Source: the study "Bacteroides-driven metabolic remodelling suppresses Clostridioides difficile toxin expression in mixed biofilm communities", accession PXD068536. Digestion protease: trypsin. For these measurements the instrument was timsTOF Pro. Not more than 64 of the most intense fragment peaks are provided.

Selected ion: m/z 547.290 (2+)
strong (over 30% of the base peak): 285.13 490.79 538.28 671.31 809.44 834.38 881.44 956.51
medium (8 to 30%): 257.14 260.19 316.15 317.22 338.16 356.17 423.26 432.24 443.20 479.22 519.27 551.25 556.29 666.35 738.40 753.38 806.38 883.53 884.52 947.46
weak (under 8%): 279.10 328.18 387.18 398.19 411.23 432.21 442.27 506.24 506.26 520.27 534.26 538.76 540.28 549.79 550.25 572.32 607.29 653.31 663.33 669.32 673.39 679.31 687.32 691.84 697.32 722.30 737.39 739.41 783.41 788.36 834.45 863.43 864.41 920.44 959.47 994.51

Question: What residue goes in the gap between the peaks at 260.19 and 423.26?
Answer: Measured gap 163.07 versus residue mass 163.06: a match to tyrosine (Y).

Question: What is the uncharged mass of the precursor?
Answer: 1092.565 Da, i.e. (m/z − 1.00728) × 2.

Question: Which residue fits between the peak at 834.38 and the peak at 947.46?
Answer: The residue matching the gap of 113.08 is leucine or isoleucine (L/I), residue mass 113.08.

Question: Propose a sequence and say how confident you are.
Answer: HFASIDYIK
P(correct): 99%

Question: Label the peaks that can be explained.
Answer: 260.19 [y2]; 423.26 [y3]; 538.28 [y4]; 738.40 [y6]; 809.44 [y7]; 956.51 [y8]; 285.13 [b2]; 356.17 [b3]; 443.20 [b4]; 556.29 [b5]; 671.31 [b6]; 834.38 [b7]; 947.46 [b8]; 520.27 [y4-18]; 338.16 [b3-18]; 653.31 [b6-18]; 257.14 [a2]; 328.18 [a3]; 806.38 [a7]; 279.10 [int DY]; 316.15 [int SID]; 387.18 [int ASID]; 479.22 [int SIDY]

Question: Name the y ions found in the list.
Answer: y2, y3, y4, y6, y7 and y8.

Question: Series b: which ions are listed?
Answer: b2, b3, b4, b5, b6, b7 and b8.